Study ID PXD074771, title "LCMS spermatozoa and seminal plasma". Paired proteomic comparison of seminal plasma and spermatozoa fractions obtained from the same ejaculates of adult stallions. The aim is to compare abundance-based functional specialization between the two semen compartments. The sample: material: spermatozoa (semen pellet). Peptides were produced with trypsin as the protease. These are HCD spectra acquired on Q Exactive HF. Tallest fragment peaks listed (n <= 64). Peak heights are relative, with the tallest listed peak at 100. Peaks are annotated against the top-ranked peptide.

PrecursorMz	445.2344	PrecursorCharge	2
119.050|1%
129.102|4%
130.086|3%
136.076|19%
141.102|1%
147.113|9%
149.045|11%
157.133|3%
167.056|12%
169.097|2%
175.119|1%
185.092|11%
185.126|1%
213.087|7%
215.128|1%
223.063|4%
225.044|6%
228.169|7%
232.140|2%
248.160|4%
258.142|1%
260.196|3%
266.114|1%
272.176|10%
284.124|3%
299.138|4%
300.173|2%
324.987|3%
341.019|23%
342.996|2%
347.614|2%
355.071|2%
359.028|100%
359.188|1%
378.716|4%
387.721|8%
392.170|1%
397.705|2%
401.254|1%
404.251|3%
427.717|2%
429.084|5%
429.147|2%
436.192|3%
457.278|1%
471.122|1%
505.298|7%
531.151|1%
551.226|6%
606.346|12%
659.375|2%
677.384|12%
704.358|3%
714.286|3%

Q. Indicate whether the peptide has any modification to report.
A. Negative.

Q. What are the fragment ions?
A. 147.113 y1 +K, 248.160 y2 +T, 404.251 y4 +GV, 505.298 y5 +T, 606.346 y6 +T, 677.384 y7 +A, 387.721 y8++ +P, 213.087 b2 +DP, 284.124 b3 +A, 129.102 y1-H2O, 130.086 y1-NH3, 659.375 y7-H2O, 378.716 y8-H2O++, 266.114 b3-H2O, 185.092 a2, 258.142 internal TGV

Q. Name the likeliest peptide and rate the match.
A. DPATTGVTK
Confidence: 99%
Lower-ranked matches: none close

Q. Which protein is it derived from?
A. Tubulin polymerization promoting protein family member 2 (TPPP2, A0A9L0TT02), residues 102 to 110.

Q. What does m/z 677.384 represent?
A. The peak at m/z 677.384 comes from y7, that is, the last 7 residues (ATTGVTK), charge 1+.